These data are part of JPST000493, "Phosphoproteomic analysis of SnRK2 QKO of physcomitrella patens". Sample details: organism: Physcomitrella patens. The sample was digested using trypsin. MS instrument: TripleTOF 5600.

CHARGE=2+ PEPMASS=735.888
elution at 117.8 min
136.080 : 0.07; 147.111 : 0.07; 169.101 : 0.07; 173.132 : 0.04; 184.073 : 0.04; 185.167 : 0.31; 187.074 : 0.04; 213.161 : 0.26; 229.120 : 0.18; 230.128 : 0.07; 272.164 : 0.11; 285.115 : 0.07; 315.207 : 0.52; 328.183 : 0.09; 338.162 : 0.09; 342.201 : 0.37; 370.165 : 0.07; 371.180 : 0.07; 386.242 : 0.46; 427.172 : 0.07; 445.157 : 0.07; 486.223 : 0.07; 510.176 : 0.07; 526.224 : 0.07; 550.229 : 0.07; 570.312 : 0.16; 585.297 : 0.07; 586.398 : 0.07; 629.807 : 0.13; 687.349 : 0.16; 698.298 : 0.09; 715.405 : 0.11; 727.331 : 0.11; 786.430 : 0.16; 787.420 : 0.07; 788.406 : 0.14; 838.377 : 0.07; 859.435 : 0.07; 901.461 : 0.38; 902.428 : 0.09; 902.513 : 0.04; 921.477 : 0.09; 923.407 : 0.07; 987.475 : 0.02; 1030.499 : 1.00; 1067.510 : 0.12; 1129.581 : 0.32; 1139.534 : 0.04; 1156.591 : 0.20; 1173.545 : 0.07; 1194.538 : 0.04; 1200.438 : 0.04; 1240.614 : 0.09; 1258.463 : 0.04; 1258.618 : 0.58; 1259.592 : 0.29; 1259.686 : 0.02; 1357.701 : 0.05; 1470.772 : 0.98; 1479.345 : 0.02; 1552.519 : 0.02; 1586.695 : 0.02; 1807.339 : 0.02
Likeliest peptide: IVEVEDAETVAPAK
ID confidence: very high
Bond coverage: 10 of 13
Ion assignments:
mz,ion
1030.499,y10
1470.772,p
1258.618,y12
315.207,y3
386.242,y4
901.461,y9
342.201,b3
1129.581,y11
185.167,a2
213.161,b2
1156.591,b11
229.120,VE internal
570.312,b5
786.430,y8
629.807,y12++
1067.510,b10-H2O
715.405,y7
1240.614,y12-H2O
147.111,y1
445.157,EDAE internal
1357.701,y13